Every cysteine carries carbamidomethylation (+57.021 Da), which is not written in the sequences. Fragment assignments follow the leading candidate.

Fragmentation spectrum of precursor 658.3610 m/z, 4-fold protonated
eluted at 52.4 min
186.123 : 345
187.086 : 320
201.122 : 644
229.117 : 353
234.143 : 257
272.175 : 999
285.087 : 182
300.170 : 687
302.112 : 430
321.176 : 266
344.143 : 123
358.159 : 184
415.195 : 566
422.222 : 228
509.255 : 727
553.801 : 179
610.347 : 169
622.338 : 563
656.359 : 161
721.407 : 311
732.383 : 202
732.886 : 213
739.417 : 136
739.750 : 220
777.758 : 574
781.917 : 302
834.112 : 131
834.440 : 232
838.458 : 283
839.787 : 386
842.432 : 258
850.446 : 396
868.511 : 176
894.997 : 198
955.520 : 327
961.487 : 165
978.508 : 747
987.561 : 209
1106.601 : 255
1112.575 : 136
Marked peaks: 234.143 y2; 321.176 y3; 422.222 y4; 509.255 y5; 622.338 y6; 721.407 y7; 850.446 y8; 978.508 y9; 1106.601 y10; 553.801 y10(2+); 610.347 y11(2+); 732.383 y13(2+); 781.917 y14(2+); 838.458 y15(2+); 894.997 y16(2+); 987.561 y18(2+); 739.417 y20(3+); 777.758 y21(3+); 839.787 y22(3+); 300.170 b2; 415.195 b3; 842.432 b7; 955.520 b8; 961.487 y9-17; 272.175 a2; 186.123 internal GK; 201.122 internal IS; 229.117 internal DL; 302.112 internal WD; 344.143 internal VDE; 358.159 internal DLE; 732.886 y13(2+) iso1; 739.750 y20(3+) iso1
Peptide matches:
1. IWDLEGKIIVDELKQEVISTSSK	high, 99%
Share of listed intensity explained: 90%
Cleavages seen: 18 of 22
Protein: Small ribosomal subunit protein RACK1 (RACK1, P63244)
Residues: 258-280
Observed mass: 2629.415 Da
Order not shown by the fragments: L4-E5, G6-K7, D11-E12, S22-K23

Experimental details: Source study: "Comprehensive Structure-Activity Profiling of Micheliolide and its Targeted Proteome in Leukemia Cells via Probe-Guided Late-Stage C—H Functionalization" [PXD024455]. Species: Homo sapiens. Experimental condition: strain: M9-ENL1; material: cell lysate; extract: neutravidin pull-down with biotinylated micheliolide probe. Enzyme: trypsin. Which instrument and fragmentation? Q Exactive Plus and HCD.